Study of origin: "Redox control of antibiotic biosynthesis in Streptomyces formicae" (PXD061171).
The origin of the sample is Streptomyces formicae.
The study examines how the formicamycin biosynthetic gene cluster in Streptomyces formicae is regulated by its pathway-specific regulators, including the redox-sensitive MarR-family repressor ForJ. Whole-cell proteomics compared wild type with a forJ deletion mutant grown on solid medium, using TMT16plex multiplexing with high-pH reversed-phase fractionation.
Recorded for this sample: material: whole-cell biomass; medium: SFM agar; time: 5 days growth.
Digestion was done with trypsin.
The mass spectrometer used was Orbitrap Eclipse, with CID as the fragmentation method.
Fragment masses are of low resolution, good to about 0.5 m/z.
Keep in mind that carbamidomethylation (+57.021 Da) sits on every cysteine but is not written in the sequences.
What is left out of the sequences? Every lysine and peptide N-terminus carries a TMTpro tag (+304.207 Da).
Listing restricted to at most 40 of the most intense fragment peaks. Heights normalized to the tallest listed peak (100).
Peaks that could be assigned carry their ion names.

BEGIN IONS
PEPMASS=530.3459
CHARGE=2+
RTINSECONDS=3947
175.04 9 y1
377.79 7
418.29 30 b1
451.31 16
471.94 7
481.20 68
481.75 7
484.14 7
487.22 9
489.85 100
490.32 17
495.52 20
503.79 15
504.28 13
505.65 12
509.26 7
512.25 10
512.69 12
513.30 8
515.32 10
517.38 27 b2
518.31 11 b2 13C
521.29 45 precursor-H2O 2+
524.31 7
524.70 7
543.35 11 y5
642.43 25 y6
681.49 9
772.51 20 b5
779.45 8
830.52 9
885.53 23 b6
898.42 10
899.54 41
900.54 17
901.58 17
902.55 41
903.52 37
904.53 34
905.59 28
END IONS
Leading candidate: IVPSALR
Confidence in the match: probable
Modified residues: only the fixed ones
Molecular formula: C42[13C]7H87N11[15N]2O12
Monoisotopic mass: 1058.6773 Da
Error: -0.0 ppm
Intensity explained: 25%
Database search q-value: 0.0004
Protein match: Putative endonuclease (KY5_4203c, A0A291QBY8)
Position in protein: 102-108
Species: Streptomyces formicae
Precursor neutral mass: 1058.677 Da